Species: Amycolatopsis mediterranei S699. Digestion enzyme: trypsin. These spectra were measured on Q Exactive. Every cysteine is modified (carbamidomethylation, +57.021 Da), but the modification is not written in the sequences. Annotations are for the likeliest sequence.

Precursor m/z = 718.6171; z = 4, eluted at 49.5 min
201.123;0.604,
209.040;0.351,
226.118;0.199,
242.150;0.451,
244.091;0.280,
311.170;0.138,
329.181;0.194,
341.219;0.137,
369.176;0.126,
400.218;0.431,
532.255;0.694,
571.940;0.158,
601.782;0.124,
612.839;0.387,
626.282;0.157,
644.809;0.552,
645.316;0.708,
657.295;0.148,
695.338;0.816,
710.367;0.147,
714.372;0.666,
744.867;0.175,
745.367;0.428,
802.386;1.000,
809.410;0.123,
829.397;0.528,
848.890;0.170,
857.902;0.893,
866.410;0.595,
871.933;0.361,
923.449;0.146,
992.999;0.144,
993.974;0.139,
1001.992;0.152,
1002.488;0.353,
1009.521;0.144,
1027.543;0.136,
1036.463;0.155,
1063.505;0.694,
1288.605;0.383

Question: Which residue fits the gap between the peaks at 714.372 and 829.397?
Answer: The two peaks differ by 115.025; this matches asparagine (N) with deamidation, residue mass 115.027.

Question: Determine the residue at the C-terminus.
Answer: K, lysine.

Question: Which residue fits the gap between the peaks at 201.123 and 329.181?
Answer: The gap equals 128.058 and corresponds to glutamine (Q), which has a residue mass of 128.059.

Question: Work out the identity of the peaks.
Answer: 341.22 = y3; 714.37 = y6; 829.40 = y7; 1063.51 = y9; 532.26 = y9^2+; 1288.61 = y11; 644.81 = y11^2+; 695.34 = y12^2+; 744.87 = y13^2+; 802.39 = y14^2+; 866.41 = y15^2+; 1001.99 = y18^2+; 201.12 = b2; 329.18 = b3; 400.22 = b4; 1027.54 = b11; 857.90 = y15-NH3^2+; 993.00 = y18-H2O^2+; 311.17 = b3-H2O; 1009.52 = b11-H2O; 226.12 = int PQ; 242.15 = int LQ; 244.09 = int QD; 645.32 = y11^2+ isotope; 1002.49 = y18^2+ isotope

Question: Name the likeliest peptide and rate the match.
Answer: SLQAAGLEVGTIQDVTPQPHN[Deamidated]GCRPPK [0.98]

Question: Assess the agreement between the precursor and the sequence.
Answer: The m/z should be 718.6159 in theory, so the error is +1.7 ppm.

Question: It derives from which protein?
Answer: Small ribosomal subunit protein uS11 (rpsK, A0A9R0NRB0), residues 105 to 131.

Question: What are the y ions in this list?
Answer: y3, y6, y7, y9, y11, y12, y13, y14, y15 and y18.